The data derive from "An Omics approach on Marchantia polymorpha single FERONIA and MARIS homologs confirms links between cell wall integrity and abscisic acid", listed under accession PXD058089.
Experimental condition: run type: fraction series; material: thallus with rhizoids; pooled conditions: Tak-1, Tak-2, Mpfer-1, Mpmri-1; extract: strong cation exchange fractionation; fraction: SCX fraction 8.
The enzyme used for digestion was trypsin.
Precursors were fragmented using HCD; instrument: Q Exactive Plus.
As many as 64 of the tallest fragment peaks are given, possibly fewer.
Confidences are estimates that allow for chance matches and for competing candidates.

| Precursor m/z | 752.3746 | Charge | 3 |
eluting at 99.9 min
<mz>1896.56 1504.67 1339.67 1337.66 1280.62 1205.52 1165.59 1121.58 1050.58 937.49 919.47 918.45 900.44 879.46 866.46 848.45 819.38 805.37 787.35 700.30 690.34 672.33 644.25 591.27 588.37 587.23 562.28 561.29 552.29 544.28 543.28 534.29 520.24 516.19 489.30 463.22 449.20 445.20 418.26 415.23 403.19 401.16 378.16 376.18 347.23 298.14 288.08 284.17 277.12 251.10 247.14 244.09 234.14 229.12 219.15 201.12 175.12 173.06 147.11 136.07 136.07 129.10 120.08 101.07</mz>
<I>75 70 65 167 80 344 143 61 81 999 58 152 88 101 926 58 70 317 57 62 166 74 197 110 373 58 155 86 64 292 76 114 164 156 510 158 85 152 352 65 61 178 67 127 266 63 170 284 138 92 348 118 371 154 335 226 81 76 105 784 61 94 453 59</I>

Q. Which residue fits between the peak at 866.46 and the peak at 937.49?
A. gap=71.03; residue=alanine (A); residue mass=71.04

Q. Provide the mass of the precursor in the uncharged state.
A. The value is 2254.102 Da, the product of (m/z − 1.00728) and 3.

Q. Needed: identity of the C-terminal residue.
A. K = lysine.

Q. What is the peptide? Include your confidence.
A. VFESVQDLGDDLADYVAALSK
Conf.: near certain, 99%

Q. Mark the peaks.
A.
m/z 101.07: imm Q
m/z 120.08: imm F
m/z 129.10: y1-18
m/z 136.07: imm Y
m/z 147.11: y1
m/z 173.06: internal-GD
m/z 201.12: y4-17^2
m/z 219.15: a2
m/z 229.12: internal-DL
m/z 234.14: y2
m/z 244.09: internal-QD
m/z 247.14: b2
m/z 277.12: internal-FE
m/z 288.08: internal-GDD
m/z 347.23: y3
m/z 376.18: b3
m/z 378.16: internal-DYV
m/z 401.16: internal-DLGD
m/z 418.26: y4
m/z 445.20: b4-18
m/z 449.20: internal-ADYV
m/z 463.22: b4
m/z 489.30: y5
m/z 534.29: a5
m/z 544.28: b5-18
m/z 562.28: b5
m/z 588.37: y6
m/z 672.33: b6-18
m/z 690.34: b6
m/z 787.35: b7-18
m/z 805.37: b7
m/z 848.45: y8-18
m/z 866.46: y8
m/z 900.44: b8-18
m/z 918.45: b8
m/z 919.47: y9-18
m/z 937.49: y9
m/z 1050.58: y10
m/z 1205.52: b11
m/z 1280.62: y12
m/z 1337.66: y13
m/z 1504.67: b14

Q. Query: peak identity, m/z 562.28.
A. The m/z 562.28 peak is b5, meaning the first 5 residues (VFESV), charge 1+.

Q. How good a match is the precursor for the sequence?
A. The error is +0.6 ppm, given a calculated m/z of 752.3741.